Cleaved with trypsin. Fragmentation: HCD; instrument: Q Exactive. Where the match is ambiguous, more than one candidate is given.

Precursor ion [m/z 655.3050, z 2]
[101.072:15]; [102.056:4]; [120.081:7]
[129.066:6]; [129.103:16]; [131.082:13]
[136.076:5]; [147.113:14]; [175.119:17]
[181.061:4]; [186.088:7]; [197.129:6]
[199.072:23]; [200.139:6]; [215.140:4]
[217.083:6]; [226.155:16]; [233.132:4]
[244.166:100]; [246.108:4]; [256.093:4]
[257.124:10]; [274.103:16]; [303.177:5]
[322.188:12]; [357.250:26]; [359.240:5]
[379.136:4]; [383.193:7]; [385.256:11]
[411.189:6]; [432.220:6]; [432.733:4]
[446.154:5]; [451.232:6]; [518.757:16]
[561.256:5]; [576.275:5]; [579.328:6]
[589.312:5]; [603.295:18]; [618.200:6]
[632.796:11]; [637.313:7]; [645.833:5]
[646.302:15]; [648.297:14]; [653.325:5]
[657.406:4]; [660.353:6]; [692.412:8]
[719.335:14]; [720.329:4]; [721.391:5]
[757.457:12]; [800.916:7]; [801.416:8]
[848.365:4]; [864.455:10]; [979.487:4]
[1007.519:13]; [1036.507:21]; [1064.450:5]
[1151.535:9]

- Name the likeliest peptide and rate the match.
  [+57.0215]-TDGDGDIKEFR, 85%

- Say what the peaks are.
  E immonium (102.056) | F immonium (120.081) | a1 (131.082) | y1 (175.119) | a2 (246.108) | b2-H2O (256.093) | b2 (274.103) | y2 (322.188) | y7^2 (432.733) | b4 (446.154) | y3 (451.232) | y9^2 (518.757) | y10^2 (576.275) | y4 (579.328) | b6 (618.200) | prec-H2O^2 (646.302) | y5 (692.412) | y7 (864.455) | y8 (979.487) | y9 (1036.507) | y10 (1151.535)

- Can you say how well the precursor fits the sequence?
  The theoretical m/z is 655.3046, which gives an error of +0.6 ppm.

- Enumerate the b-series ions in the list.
  b2, b4 and b6.